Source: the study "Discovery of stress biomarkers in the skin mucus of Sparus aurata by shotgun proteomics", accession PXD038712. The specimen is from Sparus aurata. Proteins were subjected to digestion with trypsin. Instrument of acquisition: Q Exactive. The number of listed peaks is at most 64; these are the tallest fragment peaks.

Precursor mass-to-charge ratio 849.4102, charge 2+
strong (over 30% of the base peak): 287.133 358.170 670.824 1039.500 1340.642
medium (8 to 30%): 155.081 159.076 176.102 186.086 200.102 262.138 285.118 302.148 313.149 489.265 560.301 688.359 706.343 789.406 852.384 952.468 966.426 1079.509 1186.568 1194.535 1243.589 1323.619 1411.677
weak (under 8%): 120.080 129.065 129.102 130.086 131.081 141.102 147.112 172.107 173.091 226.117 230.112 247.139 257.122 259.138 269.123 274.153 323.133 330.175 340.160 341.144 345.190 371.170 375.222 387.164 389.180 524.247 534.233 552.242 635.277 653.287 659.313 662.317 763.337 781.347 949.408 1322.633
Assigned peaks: 120.080 (imm(F)), 129.102 (y1-H2O+), 130.086 (y1-NH3+), 131.081 (a2+), 147.112 (y1+), 155.081 (int. PG), 159.076 (b2+), 172.107 (int. QA-CO), 186.086 (int. GQ), 200.102 (int. QA), 226.117 (int. APG), 230.112 (int. TQ), 257.122 (int. GQA), 259.138 (a3+), 262.138 (y2+), 269.123 (b3-H2O+), 287.133 (b3+), 302.148 (int. PGF), 330.175 (a4+), 340.160 (b4-H2O+), 341.144 (b4-NH3+), 358.170 (b4+), 375.222 (y3+), 389.180 (int. PGFS), 489.265 (y4+), 552.242 (int. PGFSY), 560.301 (y5+), 653.287 (int. PGFSYT), 659.313 (b7+), 662.317 (y12-NH3++), 670.824 (y12++), 688.359 (y6+), 706.343 (y13++), 789.406 (y7+), 952.468 (y8+), 1039.500 (y9+), 1186.568 (y10+), 1243.589 (y11+), 1322.633 (y12-H2O+), 1323.619 (y12-NH3+), 1340.642 (y12+), 1411.677 (y13+)
Best candidate: TGQAPGFSYTQANIDK
Posterior probability: 0.99
Mass error: +0.1 ppm
Matched intensity: 84%
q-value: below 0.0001
Source protein: Cytochrome c iso-1/iso-2-like (LOC115578336, A0A671XYI9)
Protein's organism: Sparus aurata
Measured neutral mass: 1696.806 Da
Stretches of unproven order: T1-G2